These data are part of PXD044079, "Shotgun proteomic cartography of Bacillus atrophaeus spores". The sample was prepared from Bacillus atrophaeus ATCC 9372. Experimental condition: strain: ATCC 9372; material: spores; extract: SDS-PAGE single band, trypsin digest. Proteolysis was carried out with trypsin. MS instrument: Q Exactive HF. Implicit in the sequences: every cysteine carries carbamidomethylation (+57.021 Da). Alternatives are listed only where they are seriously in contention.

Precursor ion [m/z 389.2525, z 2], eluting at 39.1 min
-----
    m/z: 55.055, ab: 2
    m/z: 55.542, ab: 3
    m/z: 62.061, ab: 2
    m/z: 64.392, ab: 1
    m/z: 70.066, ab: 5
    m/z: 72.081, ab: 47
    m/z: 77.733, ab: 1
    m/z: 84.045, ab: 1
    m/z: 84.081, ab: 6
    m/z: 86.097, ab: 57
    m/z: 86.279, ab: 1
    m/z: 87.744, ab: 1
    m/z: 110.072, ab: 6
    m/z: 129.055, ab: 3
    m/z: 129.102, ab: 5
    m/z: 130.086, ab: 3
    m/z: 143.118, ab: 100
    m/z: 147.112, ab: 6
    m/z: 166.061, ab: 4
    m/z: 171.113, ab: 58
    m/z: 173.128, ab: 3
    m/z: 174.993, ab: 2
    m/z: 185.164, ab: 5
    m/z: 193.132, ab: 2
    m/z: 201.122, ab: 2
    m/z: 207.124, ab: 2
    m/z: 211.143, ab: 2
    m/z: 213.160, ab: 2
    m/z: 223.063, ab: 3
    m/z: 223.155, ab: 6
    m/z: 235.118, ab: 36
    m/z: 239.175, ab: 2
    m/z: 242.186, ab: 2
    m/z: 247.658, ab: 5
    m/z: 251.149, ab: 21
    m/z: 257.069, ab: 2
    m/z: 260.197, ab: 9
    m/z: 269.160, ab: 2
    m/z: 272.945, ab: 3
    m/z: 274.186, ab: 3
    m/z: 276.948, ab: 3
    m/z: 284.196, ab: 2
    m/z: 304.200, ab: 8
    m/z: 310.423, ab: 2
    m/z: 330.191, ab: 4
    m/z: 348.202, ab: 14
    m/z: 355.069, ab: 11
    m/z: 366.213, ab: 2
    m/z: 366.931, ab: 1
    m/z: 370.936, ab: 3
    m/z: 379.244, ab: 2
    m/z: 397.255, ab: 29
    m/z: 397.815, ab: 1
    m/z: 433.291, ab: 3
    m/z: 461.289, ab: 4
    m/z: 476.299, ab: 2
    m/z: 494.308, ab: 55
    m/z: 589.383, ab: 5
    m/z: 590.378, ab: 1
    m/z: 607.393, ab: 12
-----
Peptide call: AVLPHLK (99%)
Modified residues: none; Monoisotopic mass: 776.4909 Da; Precursor error: -0.5 ppm; Bond coverage: 5 of 6; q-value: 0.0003; Taxon: Bacillus atrophaeus; Order not shown by the fragments: A1-V2
Fragment annotation:
| m/z | ion |
|---|---|
| 70.07 | imm. P |
| 72.08 | imm. V |
| 84.08 | imm. K-NH3 |
| 86.10 | imm. L/I |
| 110.07 | imm. H |
| 129.10 | y1-H2O |
| 130.09 | y1-NH3 |
| 143.12 | a2 |
| 147.11 | y1 |
| 171.11 | b2 |
| 185.16 | internal VL-CO |
| 207.12 | internal PH-CO |
| 211.14 | internal LP |
| 213.16 | internal VL |
| 223.16 | internal HL-CO |
| 235.12 | internal PH |
| 242.19 | y2-H2O |
| 247.66 | y4++ |
| 251.15 | internal HL |
| 260.20 | y2 |
| 284.20 | b3 |
| 304.20 | y5++ |
| 348.20 | internal LPH |
| 379.24 | y3-H2O |
| 397.26 | y3 |
| 461.29 | internal LPHL |
| 476.30 | y4-H2O |
| 494.31 | y4 |
| 607.39 | y5 |